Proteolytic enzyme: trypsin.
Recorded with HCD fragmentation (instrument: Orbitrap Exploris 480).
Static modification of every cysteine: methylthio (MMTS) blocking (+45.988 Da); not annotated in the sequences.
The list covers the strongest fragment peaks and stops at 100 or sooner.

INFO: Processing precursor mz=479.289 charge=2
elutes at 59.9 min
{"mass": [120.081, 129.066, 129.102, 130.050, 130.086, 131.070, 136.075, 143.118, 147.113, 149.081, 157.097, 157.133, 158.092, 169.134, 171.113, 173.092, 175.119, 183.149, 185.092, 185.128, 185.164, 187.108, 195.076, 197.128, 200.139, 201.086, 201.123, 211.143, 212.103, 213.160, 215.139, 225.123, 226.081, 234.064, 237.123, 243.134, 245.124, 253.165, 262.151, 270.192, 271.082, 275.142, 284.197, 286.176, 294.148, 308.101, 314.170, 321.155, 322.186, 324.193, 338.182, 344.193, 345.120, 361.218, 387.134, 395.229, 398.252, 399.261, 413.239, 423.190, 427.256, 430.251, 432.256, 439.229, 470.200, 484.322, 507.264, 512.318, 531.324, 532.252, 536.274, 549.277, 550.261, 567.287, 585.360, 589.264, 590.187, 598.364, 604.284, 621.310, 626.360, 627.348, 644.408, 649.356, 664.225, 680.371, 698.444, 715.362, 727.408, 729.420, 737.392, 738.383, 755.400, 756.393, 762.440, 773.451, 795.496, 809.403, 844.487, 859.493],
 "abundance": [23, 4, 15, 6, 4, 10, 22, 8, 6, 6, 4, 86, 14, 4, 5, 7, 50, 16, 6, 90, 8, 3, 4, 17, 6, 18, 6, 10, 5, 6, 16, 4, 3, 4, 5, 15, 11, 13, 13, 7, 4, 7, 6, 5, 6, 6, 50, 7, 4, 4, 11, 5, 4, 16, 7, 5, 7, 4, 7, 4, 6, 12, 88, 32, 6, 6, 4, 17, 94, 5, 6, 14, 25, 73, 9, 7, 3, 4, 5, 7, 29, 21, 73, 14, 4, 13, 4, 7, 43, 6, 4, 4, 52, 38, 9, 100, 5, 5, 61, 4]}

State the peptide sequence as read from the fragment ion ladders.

Neutral precursor mass: 956.563 Da, from m/z 479.289 at charge 2+.

The y-ion series, read from the C-terminus, with a start of 19.018 (water plus a proton):
y1 175.119: +156.101 = R
y2 262.151: +87.032 = S
y3 361.218: +99.067 = V
y4 432.256: +71.038 = A
y5 531.324: +99.068 = V
y6 644.408: +113.084 = L/I
y7 773.451: +129.043 = E
y8 844.487: +71.036 = A
The whole peptide (MH+) lies 113.08 above the last y ion, matching L/I

b series, read from the N-terminus, beginning at a proton (1.007):
b2 185.128: +184.121 = a mass that would fit A + L/I
b3 314.170: +129.042 = E
b4 427.256: +113.086 = L/I

The peptide that matches is LAELVAVSR, with a calculated mass of 956.565 Da. These steps cannot tell L from I.

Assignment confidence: 99%
Annotated peaks: 143.118 -> internal-VA-28, 157.133 -> a2, 158.092 -> y1-17, 171.113 -> internal-VA, 173.092 -> internal-AE-28, 175.119 -> y1, 185.128 -> b2, 185.164 -> internal-LV-28, 187.108 -> internal-VS, 201.086 -> internal-AE, 213.160 -> internal-LV, 215.139 -> internal-EL-28, 225.123 -> internal-EL-18, 243.134 -> internal-EL, 245.124 -> y2-17, 262.151 -> y2, 284.197 -> internal-LVA, 286.176 -> a3, 314.170 -> b3, 344.193 -> y3-17, 361.218 -> y3, 399.261 -> a4, 413.239 -> internal-AELV, 427.256 -> b4, 432.256 -> y4, 531.324 -> y5, 644.408 -> y6, 773.451 -> y7, 844.487 -> y8